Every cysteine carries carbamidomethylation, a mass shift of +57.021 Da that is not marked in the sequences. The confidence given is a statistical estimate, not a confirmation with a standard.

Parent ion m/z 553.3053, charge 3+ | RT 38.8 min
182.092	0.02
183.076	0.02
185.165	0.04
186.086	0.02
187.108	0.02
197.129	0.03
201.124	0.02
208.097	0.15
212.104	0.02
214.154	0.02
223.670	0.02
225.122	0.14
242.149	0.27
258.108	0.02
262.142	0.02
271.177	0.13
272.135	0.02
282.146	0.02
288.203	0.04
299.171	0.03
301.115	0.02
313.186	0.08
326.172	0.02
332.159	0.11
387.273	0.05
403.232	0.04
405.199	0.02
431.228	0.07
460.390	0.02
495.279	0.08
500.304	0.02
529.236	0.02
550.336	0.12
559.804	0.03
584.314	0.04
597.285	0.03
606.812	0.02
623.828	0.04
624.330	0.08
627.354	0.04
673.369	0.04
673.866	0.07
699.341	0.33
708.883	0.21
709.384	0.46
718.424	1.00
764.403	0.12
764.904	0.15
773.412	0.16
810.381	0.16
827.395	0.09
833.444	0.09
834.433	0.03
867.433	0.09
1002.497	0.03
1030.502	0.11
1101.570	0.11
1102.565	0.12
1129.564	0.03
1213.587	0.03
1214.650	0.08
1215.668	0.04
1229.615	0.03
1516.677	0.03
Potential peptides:
* LQAVQERDPAYVLR - firm, 99%
Modifications: none; Elemental formula: C73H120N22O22; Calculated monoisotopic mass: 1656.8948 Da; Intensity explained: 56%; Bond coverage: 10 of 13; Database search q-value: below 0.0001; Species: Leishmania mexicana; Order not shown by the fragments: L1-Q2, P9-A10, L13-R14
Assigned peaks: 214.154 (a2) | 225.122 (b2-NH3) | 242.149 (b2) | 258.108 (int QE) | 271.177 (y2-NH3) | 272.135 (int RD) | 288.203 (y2) | 299.171 (int QAV) | 313.186 (b3) | 332.159 (int PAY) | 387.273 (y3) | 431.228 (int PAYV) | 495.279 (y8(2+)) | 529.236 (int QERD) | 550.336 (y4) | 559.804 (y9(2+)) | 623.828 (y10(2+)) | 673.369 (y11(2+)) | 708.883 (y12(2+)) | 718.424 (y6) | 764.403 (y13-NH3(2+)) | 764.904 (y13-NH3(2+) iso1) | 833.444 (y7) | 1101.570 (y9-NH3) | 1102.565 (y9-NH3 iso1) | 1229.615 (y10-NH3)

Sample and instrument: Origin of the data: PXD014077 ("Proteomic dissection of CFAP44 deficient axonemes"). Derived from Leishmania mexicana MHOM/GT/2001/U1103. Sample details: strain: MHOM/GT/2001/U1103 Cas9 T7; material: flagellar skeletons (axonemes) of promastigotes; genotype: parental (Cas9 T7); extract: detergent- and salt-insoluble flagellar skeleton fraction. Enzymatic digestion was performed using trypsin. The mass spectrometer used was Q Exactive, with HCD as the fragmentation method.